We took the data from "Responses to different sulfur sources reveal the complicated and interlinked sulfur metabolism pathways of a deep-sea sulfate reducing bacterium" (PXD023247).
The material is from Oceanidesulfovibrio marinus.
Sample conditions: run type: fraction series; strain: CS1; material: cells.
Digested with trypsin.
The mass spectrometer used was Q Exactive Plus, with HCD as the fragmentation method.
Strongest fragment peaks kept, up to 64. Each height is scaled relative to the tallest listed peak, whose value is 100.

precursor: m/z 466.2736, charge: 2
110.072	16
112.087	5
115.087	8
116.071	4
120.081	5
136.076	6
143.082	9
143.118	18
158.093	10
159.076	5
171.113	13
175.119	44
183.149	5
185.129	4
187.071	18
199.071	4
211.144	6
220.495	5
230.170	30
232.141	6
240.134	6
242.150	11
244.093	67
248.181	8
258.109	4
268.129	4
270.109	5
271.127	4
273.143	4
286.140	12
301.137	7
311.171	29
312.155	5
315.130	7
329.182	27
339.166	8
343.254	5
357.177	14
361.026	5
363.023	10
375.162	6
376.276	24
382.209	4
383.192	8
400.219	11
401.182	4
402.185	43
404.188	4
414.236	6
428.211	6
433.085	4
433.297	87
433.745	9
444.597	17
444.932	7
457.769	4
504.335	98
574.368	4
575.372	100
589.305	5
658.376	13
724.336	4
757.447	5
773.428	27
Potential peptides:
1. ADGLAAGK(tmt) (firm)
PTMs: a TMT 6/10/11-plex tag on K8 | Precursor error: -1.2 ppm | Share of listed intensity explained: 59% | Species: Oceanidesulfovibrio marinus | Residues the ladder does not order: A1-D2
Explained peaks:
110.072	16 "unknown"
112.087	5 "unknown"
115.087	8 "internal-AA-CO"
116.071	4 "unknown"
120.081	5 "unknown"
136.076	6 "unknown"
143.082	9 "internal-AA"
143.118	18 "internal-GL-CO"
158.093	10 "unknown"
159.076	5 "a2"
171.113	13 "internal-GL"
175.119	44 "unknown"
183.149	5 "unknown"
185.129	4 "internal-LA"
187.071	18 "b2"
199.071	4 "unknown"
211.144	6 "unknown"
220.495	5 "unknown"
230.170	30 "tag ion"
232.141	6 "unknown"
240.134	6 "unknown"
242.150	11 "internal-GLA"
244.093	67 "b3"
248.181	8 "unknown"
258.109	4 "unknown"
268.129	4 "unknown"
270.109	5 "unknown"
271.127	4 "unknown"
273.143	4 "unknown"
286.140	12 "internal-DGL"
301.137	7 "unknown"
311.171	29 "unknown"
312.155	5 "unknown"
315.130	7 "unknown"
329.182	27 "a4"
339.166	8 "b4-H2O"
343.254	5 "unknown"
357.177	14 "b4"
361.026	5 "unknown"
363.023	10 "unknown"
375.162	6 "unknown"
376.276	24 "y1"
382.209	4 "unknown"
383.192	8 "unknown"
400.219	11 "a5"
401.182	4 "unknown"
402.185	43 "unknown"
404.188	4 "unknown"
414.236	6 "unknown"
428.211	6 "b5"
433.085	4 "unknown"
433.297	87 "y2"
433.745	9 "unknown"
444.597	17 "unknown"
444.932	7 "unknown"
457.769	4 "unknown"
504.335	98 "y3"
574.368	4 "unknown"
575.372	100 "y4"
589.305	5 "unknown"
658.376	13 "unknown"
724.336	4 "unknown"
757.447	5 "unknown"
773.428	27 "unknown"